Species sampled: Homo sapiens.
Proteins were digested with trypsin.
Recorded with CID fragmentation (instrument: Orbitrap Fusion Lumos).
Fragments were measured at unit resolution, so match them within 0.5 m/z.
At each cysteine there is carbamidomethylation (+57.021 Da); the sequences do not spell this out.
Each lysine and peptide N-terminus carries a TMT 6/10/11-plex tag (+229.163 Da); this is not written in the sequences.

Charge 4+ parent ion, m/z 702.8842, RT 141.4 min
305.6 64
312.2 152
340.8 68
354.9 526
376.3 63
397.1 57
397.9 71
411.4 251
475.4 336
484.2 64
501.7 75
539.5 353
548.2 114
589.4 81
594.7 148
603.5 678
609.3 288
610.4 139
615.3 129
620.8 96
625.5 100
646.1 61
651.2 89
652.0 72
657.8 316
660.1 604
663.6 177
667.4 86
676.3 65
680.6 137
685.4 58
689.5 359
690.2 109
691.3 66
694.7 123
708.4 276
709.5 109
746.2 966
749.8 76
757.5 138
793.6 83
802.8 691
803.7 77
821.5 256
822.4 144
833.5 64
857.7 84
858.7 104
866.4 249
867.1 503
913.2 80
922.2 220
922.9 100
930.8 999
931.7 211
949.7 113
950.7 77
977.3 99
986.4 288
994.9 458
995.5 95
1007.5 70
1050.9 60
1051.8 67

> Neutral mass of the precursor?
With 1.00728 as the proton mass, (m/z − 1.00728) × 4 = 2807.508 Da.

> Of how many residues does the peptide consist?
Number of residues: 21.

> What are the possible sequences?
HLEVLQQQLLQEQAMLLHDHR 0.99

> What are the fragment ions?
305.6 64 n/a
312.2 152 y2
340.8 68 n/a
354.9 526 b4²⁺
376.3 63 n/a
397.1 57 n/a
397.9 71 n/a
411.4 251 b5²⁺ or y10-H2O³⁺
475.4 336 b6²⁺
484.2 64 n/a
501.7 75 n/a
539.5 353 b7²⁺
548.2 114 n/a
589.4 81 n/a
594.7 148 n/a
603.5 678 b8²⁺
609.3 288 b3
610.4 139 b3 isotope
615.3 129 n/a
620.8 96 y15³⁺
625.5 100 y10²⁺
646.1 61 n/a
651.2 89 n/a
652.0 72 n/a
657.8 316 n/a
660.1 604 b9²⁺
663.6 177 y16³⁺
667.4 86 n/a
676.3 65 n/a
680.6 137 n/a
685.4 58 n/a
689.5 359 y11²⁺
690.2 109 n/a
691.3 66 n/a
694.7 123 n/a
708.4 276 b4
709.5 109 b4 isotope
746.2 966 y12²⁺
749.8 76 n/a
757.5 138 n/a
793.6 83 y13-H2O²⁺ or a5
802.8 691 y13²⁺
803.7 77 n/a
821.5 256 b5
822.4 144 b5 isotope
833.5 64 n/a
857.7 84 n/a
858.7 104 n/a
866.4 249 y14²⁺
867.1 503 n/a
913.2 80 n/a
922.2 220 n/a
922.9 100 n/a
930.8 999 y15²⁺
931.7 211 n/a
949.7 113 b6
950.7 77 b6 isotope
977.3 99 n/a
986.4 288 n/a
994.9 458 y16²⁺
995.5 95 n/a
1007.5 70 n/a
1050.9 60 y17²⁺
1051.8 67 n/a

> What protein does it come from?
Isoform 2 of Mitogen-activated protein kinase kinase kinase kinase 4 (MAP4K4, O95819-2), residues 478 to 498 (not unique: other genes encoding it, 3).